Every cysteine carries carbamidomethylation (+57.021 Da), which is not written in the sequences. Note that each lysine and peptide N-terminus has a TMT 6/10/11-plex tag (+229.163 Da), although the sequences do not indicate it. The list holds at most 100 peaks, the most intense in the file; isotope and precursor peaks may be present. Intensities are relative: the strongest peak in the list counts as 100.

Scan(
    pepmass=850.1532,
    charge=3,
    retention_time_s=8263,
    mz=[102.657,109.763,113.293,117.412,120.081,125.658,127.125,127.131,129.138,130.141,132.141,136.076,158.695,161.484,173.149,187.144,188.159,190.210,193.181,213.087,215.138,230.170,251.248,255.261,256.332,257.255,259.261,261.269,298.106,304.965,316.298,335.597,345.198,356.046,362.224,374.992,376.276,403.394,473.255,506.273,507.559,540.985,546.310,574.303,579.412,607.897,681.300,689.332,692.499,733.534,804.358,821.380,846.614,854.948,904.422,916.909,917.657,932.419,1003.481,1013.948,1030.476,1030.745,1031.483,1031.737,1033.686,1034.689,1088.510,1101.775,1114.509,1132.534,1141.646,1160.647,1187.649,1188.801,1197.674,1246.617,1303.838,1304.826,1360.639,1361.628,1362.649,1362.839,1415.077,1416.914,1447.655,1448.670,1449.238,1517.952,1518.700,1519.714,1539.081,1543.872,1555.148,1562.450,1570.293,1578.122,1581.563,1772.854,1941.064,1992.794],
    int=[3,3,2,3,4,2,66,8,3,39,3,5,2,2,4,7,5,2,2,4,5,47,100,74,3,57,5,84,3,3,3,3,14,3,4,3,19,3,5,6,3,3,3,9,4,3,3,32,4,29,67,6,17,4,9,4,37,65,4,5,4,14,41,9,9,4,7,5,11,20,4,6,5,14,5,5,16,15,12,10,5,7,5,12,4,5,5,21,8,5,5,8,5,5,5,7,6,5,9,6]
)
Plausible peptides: {"DQTDDQVTIDSALAIKK": 0.99}
Mods: only the fixed ones; Molecular formula: C102[13C]12H193N24[15N]3O37; Theoretical neutral mass: 2547.4364 Da; Precursor mass error: +0.5 ppm; Backbone bonds with an ion: 16 of 16; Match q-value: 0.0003; Observed mass: 2547.438 Da; Order not fixed by the main ion series: none
Interpreted peaks:
- 376.276: y1
- 733.534: y2
- 846.614: y3
- 917.657: y4
- 1030.745: y5
- 1101.775: y6
- 1188.801: y7
- 1303.838: y8
- 1416.914: y9
- 1517.952: y10
- 345.198: b1
- 473.255: b2
- 574.303: b3
- 689.332: b4
- 804.358: b5
- 932.419: b6
- 1031.483: b7
- 1132.534: b8
- 1360.639: b10
- 1447.655: b11
- 1518.700: b12
- 1114.509: b8-H2O
- 546.310: a3
- 904.422: a6
- 187.144: int. TI-CO
- 215.138: int. TI
- 230.170: whole tag
- 127.125: tag reporter
- 127.131: tag reporter
- 129.138: tag reporter
- 130.141: tag reporter
- 1448.670: b11+i
- 1519.714: b12+i

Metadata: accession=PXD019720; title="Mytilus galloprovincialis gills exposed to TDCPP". The sample was taken from Mytilus galloprovincialis. Experimental condition: run type: fraction series; material: gills; mixed conditions: control, solvent control (acetone) and TDCPP 10 µg/L at 7 and 28 days; extract: high pH reversed-phase peptide fraction; fraction: fraction 4. The protease here was trypsin. The experiment used LTQ Orbitrap Elite as its mass spectrometer.